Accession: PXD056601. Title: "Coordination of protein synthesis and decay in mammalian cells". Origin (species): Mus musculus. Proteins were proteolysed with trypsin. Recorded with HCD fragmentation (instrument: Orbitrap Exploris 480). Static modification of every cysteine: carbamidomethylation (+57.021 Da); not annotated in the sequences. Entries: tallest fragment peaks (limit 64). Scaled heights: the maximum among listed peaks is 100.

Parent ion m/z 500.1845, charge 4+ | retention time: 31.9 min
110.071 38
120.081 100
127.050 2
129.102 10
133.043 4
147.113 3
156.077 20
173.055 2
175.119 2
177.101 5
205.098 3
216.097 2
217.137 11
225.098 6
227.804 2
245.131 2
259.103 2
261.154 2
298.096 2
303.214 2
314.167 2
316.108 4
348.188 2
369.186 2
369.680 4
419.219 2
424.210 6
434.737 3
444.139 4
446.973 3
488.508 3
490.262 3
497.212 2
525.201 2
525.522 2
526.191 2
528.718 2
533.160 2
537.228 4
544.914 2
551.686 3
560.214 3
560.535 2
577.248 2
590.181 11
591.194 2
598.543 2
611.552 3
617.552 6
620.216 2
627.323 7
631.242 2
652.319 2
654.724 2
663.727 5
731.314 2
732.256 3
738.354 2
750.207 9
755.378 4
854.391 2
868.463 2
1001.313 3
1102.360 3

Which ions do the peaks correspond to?
- 110.071: immonium H
- 120.081: immonium F
- 133.043: immonium C(cam)
- 156.077: y1
- 173.055: GD internal
- 177.101: a2
- 205.098: b2
- 216.097: SQ internal
- 225.098: HS internal
- 298.096: y2-H2O
- 316.108: y2
- 444.139: y7(2+)
- 488.508: y13(3+)
- 533.160: y4
- 551.686: y10(2+)
- 560.214: y15(3+)
- 590.181: y5
- 598.543: y16(3+)
- 617.552: y17(3+)
- 620.216: y11(2+)
- 654.724: y12-H2O(2+)
- 663.727: y12(2+)
- 732.256: y13(2+)
- 750.207: y6
- 1001.313: y9
- 1102.360: y10

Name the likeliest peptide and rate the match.
FGDSQHSHTGGHCGGCCH
P(correct): 99%
Looks chimeric with: MLQHAASNK [z=2] - y1 147.113, b2 245.131, y2 261.154, y3 348.188, y5 490.262, y6 627.323, b6 652.319, y7 755.378, y8 868.463